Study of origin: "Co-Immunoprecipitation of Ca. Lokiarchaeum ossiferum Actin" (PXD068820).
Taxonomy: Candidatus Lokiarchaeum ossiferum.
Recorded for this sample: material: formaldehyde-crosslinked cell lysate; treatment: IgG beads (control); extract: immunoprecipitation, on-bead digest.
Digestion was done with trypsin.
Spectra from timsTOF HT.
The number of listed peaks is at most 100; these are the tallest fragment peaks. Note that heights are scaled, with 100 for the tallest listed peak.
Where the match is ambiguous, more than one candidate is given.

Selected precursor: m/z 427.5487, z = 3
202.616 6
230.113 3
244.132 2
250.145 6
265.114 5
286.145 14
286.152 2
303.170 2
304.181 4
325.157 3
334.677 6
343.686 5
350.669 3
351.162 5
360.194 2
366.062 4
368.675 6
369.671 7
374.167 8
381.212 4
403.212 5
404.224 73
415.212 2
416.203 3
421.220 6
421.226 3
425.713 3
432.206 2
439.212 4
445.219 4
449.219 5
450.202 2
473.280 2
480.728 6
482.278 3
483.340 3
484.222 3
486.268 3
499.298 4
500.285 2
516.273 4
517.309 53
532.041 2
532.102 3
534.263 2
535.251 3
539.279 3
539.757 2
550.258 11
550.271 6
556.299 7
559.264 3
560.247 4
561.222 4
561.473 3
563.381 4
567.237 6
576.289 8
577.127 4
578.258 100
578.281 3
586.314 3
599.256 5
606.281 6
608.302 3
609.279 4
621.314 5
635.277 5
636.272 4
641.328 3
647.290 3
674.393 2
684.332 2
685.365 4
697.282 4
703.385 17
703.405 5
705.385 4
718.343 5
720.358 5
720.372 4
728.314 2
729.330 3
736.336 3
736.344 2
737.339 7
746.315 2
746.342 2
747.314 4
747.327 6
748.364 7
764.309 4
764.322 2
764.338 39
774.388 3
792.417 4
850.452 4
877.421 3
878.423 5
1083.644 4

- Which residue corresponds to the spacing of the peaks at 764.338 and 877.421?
  Difference 113.083, in line with leucine or isoleucine (L/I) (residue mass 113.084).

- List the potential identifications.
  ERYEWLTQR [high]

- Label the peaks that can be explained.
  b4 = 578.258 | y3 = 404.224 | y4 = 517.309 | b5 = 764.338 | y5 = 703.385 | a4 = 550.258 | a3 = 421.220 | y3++ = 202.616 | b7-H2O++ = 480.728 | b3 = 449.219 | y5-NH3++ = 343.686 | b6++ = 439.212 | b4-H2O = 560.247 | b5-NH3 = 747.314 | y4-H2O = 499.298 | internal TQ = 230.113 | b6 = 877.421 | a5 = 736.344 | b2 = 286.152 | y4-NH3 = 500.285

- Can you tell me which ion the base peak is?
  Peak m/z 578.258 -> b4: the first 4 residues (ERYE), charge 1+.